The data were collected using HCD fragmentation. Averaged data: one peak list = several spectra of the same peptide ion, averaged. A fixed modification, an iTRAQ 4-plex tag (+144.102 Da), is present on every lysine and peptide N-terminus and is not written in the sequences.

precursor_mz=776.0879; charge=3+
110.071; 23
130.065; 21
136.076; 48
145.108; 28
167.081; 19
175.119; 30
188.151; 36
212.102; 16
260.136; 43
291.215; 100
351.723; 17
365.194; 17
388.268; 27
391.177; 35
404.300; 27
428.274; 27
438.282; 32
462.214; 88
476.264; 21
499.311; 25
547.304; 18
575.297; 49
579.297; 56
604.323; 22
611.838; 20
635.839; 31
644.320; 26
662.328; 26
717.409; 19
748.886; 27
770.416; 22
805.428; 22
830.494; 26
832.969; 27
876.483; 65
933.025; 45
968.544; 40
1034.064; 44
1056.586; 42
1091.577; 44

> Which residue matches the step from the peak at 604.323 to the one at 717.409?
The gap is 113.086, which matches leucine or isoleucine (L/I), residue mass 113.084.

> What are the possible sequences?
1) DMALSNPQRLPELLQMIGR (prob. 0.99)

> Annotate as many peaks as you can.
462.214 b3, 876.483 y15^2, 579.297 b9^2, 575.297 b4, 933.025 y16^2, 1034.064 y18^2, 260.136 b1, 1056.586 y9, 968.544 y17^2, 391.177 b2, 635.839 b10^2, 175.119 y1, 145.108 intact tag, 748.886 b12^2, 832.969 y14^2, 662.328 b5, 830.494 y7, 644.320 b5-H2O, 770.416 parent-NH3^3, 604.323 y5, 805.428 b13^2, 476.264 y4, 717.409 y6, 547.304 a4, 212.102 internal NP

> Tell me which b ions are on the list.
b1, b2, b3, b4, b5, b9, b10, b12 and b13.